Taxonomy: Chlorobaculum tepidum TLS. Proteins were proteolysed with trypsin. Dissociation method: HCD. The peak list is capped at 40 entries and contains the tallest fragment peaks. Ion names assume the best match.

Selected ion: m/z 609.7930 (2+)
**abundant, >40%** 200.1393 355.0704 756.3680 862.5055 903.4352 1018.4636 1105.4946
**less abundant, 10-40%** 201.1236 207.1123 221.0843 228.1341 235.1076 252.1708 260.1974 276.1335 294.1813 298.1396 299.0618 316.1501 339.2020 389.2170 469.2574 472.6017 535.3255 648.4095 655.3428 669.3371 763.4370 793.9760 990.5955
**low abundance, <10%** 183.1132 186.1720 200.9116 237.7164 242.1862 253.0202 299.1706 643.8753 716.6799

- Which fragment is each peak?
  469.2574 is y3; 669.3371 is y5; 756.3680 is y6; 903.4352 is y7; 1018.4636 is y8; 1105.4946 is y9; 201.1236 is b2; 316.1501 is b3; 183.1132 is b2-H2O; 298.1396 is b3-H2O

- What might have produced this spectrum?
  1) ISDFSAEFFR 99%